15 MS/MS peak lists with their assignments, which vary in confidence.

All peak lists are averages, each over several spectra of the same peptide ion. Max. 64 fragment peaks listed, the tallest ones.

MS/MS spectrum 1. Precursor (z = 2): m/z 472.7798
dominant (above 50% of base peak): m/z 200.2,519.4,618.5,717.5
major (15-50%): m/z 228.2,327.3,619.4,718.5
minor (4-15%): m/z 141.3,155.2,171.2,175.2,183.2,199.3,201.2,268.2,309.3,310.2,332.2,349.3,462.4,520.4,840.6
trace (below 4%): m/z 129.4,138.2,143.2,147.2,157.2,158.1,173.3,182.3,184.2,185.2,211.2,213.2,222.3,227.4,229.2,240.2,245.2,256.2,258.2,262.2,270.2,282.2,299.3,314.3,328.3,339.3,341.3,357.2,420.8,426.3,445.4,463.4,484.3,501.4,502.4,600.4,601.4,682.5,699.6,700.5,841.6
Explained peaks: 618.5 is y(6), 200.2 is a(2), 717.5 is y(7), 519.4 is y(5), 228.2 is b(2), 327.3 is b(3), 619.4 is y(6) isotope, 718.5 is y(7) isotope, 175.2 is y(1), 520.4 is y(5) isotope, 310.2 is b(3)-17, 332.2 is y(3)-17, 349.3 is y(3), 309.3 is b(3)-18, 462.4 is y(4), 502.4 is y(5)-17, 601.4 is y(6)-17, 158.1 is y(1)-17, 600.4 is y(6)-18, 245.2 is y(2)-17, 699.6 is y(7)-18, 262.2 is y(2), 211.2 is b(2)-17, 463.4 is y(4) isotope
Rank 1: NLVVGLSSR
How sure: 0.99
Backbone bonds with an ion: 7 of 8

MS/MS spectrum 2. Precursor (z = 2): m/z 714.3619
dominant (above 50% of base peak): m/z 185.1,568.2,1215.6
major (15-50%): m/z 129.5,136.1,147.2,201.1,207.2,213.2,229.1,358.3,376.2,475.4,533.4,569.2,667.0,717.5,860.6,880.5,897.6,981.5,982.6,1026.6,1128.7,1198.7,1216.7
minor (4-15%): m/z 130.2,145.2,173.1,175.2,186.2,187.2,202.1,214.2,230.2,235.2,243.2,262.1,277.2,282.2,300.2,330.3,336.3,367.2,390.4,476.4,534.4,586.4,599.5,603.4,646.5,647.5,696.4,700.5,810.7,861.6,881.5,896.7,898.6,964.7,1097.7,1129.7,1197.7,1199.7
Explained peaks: 185.1 is a(2), 1215.6 is y(10), 981.5 is y(8), 880.5 is y(7), 213.2 is b(2), 1216.7 is y(10) isotope, 475.4 is y(4), 717.5 is y(6), 376.2 is y(3), 136.1 is immonium Y, 147.2 is y(1), 982.6 is y(8) isotope, 1128.7 is y(9), 603.4 is y(5), 300.2 is b(3), 282.2 is b(3)-18, 881.5 is y(7) isotope, 262.1 is y(2), 476.4 is y(4) isotope, 1129.7 is y(9) isotope, 964.7 is y(8)-17
Rank 1: LVSFTYNQVNDK
How sure: 0.99
Backbone bonds with an ion: 10 of 11

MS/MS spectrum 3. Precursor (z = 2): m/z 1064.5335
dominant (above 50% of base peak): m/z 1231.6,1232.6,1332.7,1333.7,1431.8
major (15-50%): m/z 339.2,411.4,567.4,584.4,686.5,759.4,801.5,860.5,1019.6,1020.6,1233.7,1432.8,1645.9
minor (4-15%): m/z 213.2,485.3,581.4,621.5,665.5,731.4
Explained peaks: 1231.6 is y(10), 1232.6 is y(10) isotope, 1332.7 is y(11), 1333.7 is y(11) isotope, 1431.8 is y(12), 1432.8 is y(12) isotope, 686.5 is y(5), 1019.6 is y(8), 1020.6 is y(8) isotope, 1645.9 is y(14), 801.5 is y(6), 581.4 is b(5)-17
Rank 1: LQQLDVVTPDAFDNVYYK
How sure: 0.90
Backbone bonds with an ion: 7 of 17

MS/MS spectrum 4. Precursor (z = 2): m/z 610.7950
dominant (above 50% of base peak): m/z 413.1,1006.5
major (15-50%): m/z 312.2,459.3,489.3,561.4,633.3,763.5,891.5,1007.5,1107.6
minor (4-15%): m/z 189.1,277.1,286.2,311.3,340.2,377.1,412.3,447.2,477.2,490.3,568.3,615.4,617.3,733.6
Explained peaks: 1006.5 is y(9), 891.5 is y(8), 489.3 is y(4), 1007.5 is y(9) isotope, 1107.6 is y(10), 312.2 is b(3)-18, 633.3 is a(6), 459.3 is b(4), 490.3 is y(4) isotope
Rank 1: LTDEMAADVQK
How sure: 0.99
Backbone bonds with an ion: 5 of 10

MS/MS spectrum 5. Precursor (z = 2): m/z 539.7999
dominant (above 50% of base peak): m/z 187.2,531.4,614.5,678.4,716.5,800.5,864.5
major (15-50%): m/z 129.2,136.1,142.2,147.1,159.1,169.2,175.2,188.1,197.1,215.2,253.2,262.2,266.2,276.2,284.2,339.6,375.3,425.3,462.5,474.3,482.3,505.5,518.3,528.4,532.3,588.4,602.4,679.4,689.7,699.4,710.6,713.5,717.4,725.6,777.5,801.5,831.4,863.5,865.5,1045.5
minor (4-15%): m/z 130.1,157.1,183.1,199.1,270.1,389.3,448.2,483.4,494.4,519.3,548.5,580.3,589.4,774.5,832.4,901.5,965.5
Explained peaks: 531.4 is y(5), 678.4 is y(6), 187.2 is a(2), 864.5 is y(8), 215.2 is b(2), 679.4 is y(6) isotope, 175.2 is y(1), 375.3 is y(3), 284.2 is b(3)-18, 474.3 is y(4), 865.5 is y(8) isotope, 532.3 is y(5) isotope, 777.5 is y(7), 276.2 is y(2), 266.2 is y(5)^2, 197.1 is b(2)-18, 965.5 is y(9), 389.3 is y(7)^2, 157.1 is y(1)-18
Rank 1: LTSVM(ox)GVVTR
How sure: 0.99
Backbone bonds with an ion: 9 of 9

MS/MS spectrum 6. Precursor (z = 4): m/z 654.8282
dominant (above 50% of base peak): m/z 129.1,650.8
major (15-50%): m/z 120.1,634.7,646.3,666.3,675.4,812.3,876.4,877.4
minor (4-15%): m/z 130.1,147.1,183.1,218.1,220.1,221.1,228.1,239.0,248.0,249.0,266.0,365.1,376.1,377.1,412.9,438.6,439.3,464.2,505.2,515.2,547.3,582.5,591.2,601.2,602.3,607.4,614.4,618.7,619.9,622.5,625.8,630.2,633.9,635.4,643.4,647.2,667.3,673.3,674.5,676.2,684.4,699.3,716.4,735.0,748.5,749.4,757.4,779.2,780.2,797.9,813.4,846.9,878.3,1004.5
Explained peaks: 129.1 is y(1)-18, 876.4 is y(8), 877.4 is y(8) isotope, 120.1 is immonium F, 666.3 is y(6), 249.0 is b(2)-17, 376.1 is b(3)-18, 748.5 is b(14)-18^2, 779.2 is y(7), 438.6 is y(8)^2, 797.9 is b(15)-18^2, 183.1 is y(3)^2, 591.2 is b(11)^2 or a(5), 248.0 is b(2)-18, 846.9 is y(16)^2, 464.2 is y(4), 218.1 is y(2), 602.3 is b(5)-17, 667.3 is y(6) isotope, 365.1 is y(3), 147.1 is y(1), 625.8 is y(11)^2, 757.4 is b(14)^2, 1004.5 is y(9), 601.2 is b(5)-18, 673.3 is b(6)-17, 780.2 is y(7) isotope, 266.0 is b(2)
Rank 1: QHQKPASM(ox)ADAQGFVKPLSDVM(ox)AK
How sure: 0.99
Backbone bonds with an ion: 12 of 23

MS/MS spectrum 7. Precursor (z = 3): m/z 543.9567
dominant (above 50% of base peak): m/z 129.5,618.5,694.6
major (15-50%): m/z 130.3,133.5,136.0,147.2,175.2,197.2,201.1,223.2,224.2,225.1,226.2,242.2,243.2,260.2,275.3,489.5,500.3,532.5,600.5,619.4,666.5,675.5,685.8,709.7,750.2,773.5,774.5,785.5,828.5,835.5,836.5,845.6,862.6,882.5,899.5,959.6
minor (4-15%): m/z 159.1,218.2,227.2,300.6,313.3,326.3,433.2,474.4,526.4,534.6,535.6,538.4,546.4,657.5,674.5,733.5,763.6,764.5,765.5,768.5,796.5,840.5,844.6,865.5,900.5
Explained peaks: 694.6 is y(12)^2, 618.5 is y(5), 899.5 is b(8), 147.2 is y(1), 489.5 is y(4), 225.1 is b(2)-18, 845.6 is y(7), 275.3 is y(2), 600.5 is y(5)-18, 785.5 is b(7), 619.4 is y(5) isotope, 900.5 is b(8) isotope, 733.5 is b(13)-18^2
Rank 1: NQGRVDDNIETIKK
How sure: 0.99
Backbone bonds with an ion: 7 of 13

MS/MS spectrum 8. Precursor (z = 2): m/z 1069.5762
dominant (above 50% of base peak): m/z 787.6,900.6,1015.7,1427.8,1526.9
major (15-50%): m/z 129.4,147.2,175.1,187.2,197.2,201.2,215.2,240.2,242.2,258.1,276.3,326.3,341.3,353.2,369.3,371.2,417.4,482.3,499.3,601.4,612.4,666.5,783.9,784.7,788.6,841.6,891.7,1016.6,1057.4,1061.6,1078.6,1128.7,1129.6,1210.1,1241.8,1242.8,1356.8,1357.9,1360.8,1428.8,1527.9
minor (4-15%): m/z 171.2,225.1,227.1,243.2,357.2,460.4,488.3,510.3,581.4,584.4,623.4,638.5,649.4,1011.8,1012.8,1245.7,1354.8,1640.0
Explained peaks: 1427.8 is y(15), 787.6 is y(9), 900.6 is y(10), 1526.9 is y(16), 1015.7 is y(11), 1356.8 is y(14), 1128.7 is y(12), 1241.8 is y(13), 1428.8 is y(15) isotope, 242.2 is b(2), 371.2 is b(3), 499.3 is b(4), 353.2 is b(3)-18, 482.3 is b(4)-17, 612.4 is b(5), 1357.9 is y(14) isotope, 1527.9 is y(16) isotope, 1129.6 is y(12) isotope, 601.4 is y(7), 417.4 is y(5), 1016.6 is y(11) isotope, 788.6 is y(9) isotope, 1242.8 is y(13) isotope, 175.1 is y(1), 1640.0 is y(17), 225.1 is b(2)-17, 488.3 is y(6), 584.4 is a(5) or y(7)-17
Rank 1: LQEQLVADLLDIGELAGGGAR
How sure: 0.99
Backbone bonds with an ion: 15 of 20

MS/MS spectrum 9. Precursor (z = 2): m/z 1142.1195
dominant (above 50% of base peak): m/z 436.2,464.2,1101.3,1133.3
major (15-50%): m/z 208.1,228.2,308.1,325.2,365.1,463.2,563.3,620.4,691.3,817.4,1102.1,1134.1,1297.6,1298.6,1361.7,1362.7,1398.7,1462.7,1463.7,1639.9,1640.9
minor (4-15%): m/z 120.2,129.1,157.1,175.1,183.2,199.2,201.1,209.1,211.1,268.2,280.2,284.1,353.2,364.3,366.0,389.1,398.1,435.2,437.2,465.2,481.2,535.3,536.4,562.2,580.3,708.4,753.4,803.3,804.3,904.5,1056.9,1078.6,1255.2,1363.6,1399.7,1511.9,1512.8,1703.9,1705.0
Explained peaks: 1133.3 is prec-18^2, 464.2 is b(5)-17, 365.1 is b(4)-17, 1361.7 is y(11), 563.3 is b(6)-17, 1362.7 is y(11) isotope, 620.4 is b(7)-17, 325.2 is b(3), 1462.7 is y(12), 691.3 is b(8)-17, 817.4 is y(7), 463.2 is b(5)-18, 1463.7 is y(12) isotope, 308.1 is b(3)-17, 208.1 is b(2)-18, 481.2 is b(5), 364.3 is b(4)-18, 175.1 is y(1), 1705.0 is y(15) isotope, 562.2 is b(6)-18, 803.3 is b(9)-18, 465.2 is b(5)-17 isotope, 1703.9 is y(15), 708.4 is b(8), 366.0 is b(4)-17 isotope, 1078.6 is y(9), 580.3 is b(6), 120.2 is immonium F, 389.1 is y(3), 157.1 is y(1)-18, 904.5 is b(10)-18
Rank 1: QPVGVVGAITPWNFPLAM(ox)ITR
How sure: 0.99
Backbone bonds with an ion: 10 of 20

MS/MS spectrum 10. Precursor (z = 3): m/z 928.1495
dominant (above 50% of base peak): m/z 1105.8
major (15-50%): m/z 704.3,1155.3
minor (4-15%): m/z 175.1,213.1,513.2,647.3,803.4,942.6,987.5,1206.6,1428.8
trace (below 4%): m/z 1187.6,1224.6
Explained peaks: 1105.8 is y(22)^2, 1155.3 is y(23)^2, 704.3 is y(7), 803.4 is y(8), 213.1 is b(2), 175.1 is y(1), 1428.8 is y(14), 647.3 is y(6), 987.5 is y(10), 942.6 is y(18)^2, 1187.6 is y(12)
Rank 1: LVC(cam)TVGPATSRPDQLEALAVGGMNVAR
How sure: 0.90
Backbone bonds with an ion: 11 of 26

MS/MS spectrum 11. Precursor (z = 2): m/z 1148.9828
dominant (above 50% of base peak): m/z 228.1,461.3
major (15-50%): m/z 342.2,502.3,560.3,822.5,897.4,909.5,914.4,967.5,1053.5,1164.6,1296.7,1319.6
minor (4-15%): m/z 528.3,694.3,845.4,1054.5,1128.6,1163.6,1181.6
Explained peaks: 228.1 is b(2), 461.3 is y(4), 1053.5 is y(10), 342.2 is b(3), 560.3 is y(5), 1296.7 is y(12), 822.5 is y(7), 1164.6 is y(11)-17, 909.5 is y(8), 897.4 is b(9)-17, 914.4 is b(9), 1181.6 is y(11), 1054.5 is y(10) isotope, 1163.6 is y(11)-18
Rank 1: NLNANDSNASDQSGSDM(ox)VNEAK
How sure: 0.90
Backbone bonds with an ion: 10 of 21

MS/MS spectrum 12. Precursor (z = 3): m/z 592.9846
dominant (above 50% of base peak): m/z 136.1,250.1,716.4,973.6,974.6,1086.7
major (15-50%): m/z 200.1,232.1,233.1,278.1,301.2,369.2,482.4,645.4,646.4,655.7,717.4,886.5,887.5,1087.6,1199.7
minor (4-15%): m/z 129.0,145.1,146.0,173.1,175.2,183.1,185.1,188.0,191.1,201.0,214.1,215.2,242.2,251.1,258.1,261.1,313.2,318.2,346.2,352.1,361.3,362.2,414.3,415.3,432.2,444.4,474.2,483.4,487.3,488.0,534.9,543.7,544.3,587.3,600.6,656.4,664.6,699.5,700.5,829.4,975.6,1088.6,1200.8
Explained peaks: 973.6 is y(9), 250.1 is a(2), 136.1 is immonium Y, 1086.7 is y(10), 716.4 is y(6), 974.6 is y(9) isotope, 886.5 is y(8), 1087.6 is y(10) isotope, 645.4 is y(5), 369.2 is y(3), 482.4 is y(4), 278.1 is b(2), 1199.7 is y(11), 717.4 is y(6) isotope, 646.4 is y(5) isotope, 232.1 is y(2), 887.5 is y(8) isotope, 1200.8 is y(11) isotope, 829.4 is y(7), 361.3 is b(3)-18, 261.1 is b(2)-17, 214.1 is y(2)-18, 487.3 is y(9)^2, 175.2 is y(1), 600.6 is y(11)^2, 483.4 is y(4) isotope, 534.9 is y(10)-18^2, 587.3 is prec-18^3, 664.6 is y(12)^2, 432.2 is b(4)-18, 185.1 is y(3)^2
Rank 1: NYTAQILSGLAYLHGR
How sure: 0.99
Backbone bonds with an ion: 13 of 15

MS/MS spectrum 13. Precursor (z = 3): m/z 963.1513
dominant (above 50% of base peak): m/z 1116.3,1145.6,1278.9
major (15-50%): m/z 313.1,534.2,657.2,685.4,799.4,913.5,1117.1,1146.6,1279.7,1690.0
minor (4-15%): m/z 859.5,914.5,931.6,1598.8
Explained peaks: 1116.3 is y(21)^2, 1278.9 is y(24)^2, 685.4 is y(6), 913.5 is y(8), 657.2 is b(6), 914.5 is y(8) isotope, 1598.8 is y(15), 931.6 is b(18)^2
Rank 1: PSM(ox)PDIPGIEHVIDSDAALDLPSKPEK
How sure: 0.60

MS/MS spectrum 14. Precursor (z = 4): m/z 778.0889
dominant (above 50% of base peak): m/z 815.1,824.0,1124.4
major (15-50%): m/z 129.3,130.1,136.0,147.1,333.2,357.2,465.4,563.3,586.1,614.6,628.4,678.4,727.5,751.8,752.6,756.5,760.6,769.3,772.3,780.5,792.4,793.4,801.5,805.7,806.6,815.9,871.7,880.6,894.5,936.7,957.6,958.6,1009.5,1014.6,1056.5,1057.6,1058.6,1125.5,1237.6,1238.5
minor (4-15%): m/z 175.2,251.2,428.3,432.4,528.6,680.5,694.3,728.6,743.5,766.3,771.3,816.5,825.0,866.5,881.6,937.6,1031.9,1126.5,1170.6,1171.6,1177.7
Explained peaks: 815.1 is b(14)-18^2, 1124.4 is y(10), 824.0 is b(14)^2, 333.2 is y(3), 1125.5 is y(10) isotope, 871.7 is b(15)-18^2, 793.4 is y(7), 1056.5 is b(8), 1237.6 is y(11), 780.5 is b(13)^2, 1009.5 is y(9), 880.6 is b(15)^2, 563.3 is y(5), 614.6 is b(10)^2, 586.1 is b(9)^2, 147.1 is y(1), 678.4 is y(6), 894.5 is y(8), 792.4 is b(6)-18, 1238.5 is y(11) isotope, 694.3 is b(11)^2, 1170.6 is b(9), 251.2 is b(2), 432.4 is y(4), 771.3 is b(13)-18^2
Rank 1: LHFHDC(cam)FVNGC(cam)DGSILLDDTDDMVGEK
How sure: 0.99
Backbone bonds with an ion: 18 of 26

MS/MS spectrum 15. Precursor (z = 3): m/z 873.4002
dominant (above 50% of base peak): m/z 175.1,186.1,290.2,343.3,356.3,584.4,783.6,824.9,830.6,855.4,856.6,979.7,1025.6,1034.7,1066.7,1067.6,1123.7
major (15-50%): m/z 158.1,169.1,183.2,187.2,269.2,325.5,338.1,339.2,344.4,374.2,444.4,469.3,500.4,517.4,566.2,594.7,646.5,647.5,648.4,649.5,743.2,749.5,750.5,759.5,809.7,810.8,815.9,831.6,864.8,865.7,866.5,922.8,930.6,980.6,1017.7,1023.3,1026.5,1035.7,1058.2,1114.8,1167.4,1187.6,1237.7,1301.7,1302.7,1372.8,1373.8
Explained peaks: 1066.7 is y(20)^2, 186.1 is b(2), 175.1 is y(1), 783.6 is y(6), 979.7 is y(18)^2, 158.1 is a(2), 864.8 is y(16)^2, 1301.7 is y(11), 930.6 is y(7), 374.2 is b(4), 1372.8 is y(12), 922.8 is y(17)^2, 1187.6 is y(10), 169.1 is b(2)-17, 566.2 is y(9)^2, 517.4 is y(4), 1373.8 is y(12) isotope, 646.5 is y(5), 1023.3 is y(19)^2, 594.7 is y(10)^2, 1302.7 is y(11) isotope
Rank 1: NATSISSNDGNNAANGSIM(ox)HEQTIR
How sure: 0.99
Backbone bonds with an ion: 16 of 24

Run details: Source species: Zea mays. Fragmentation: HCD. Fragment tolerance: 0.5 m/z.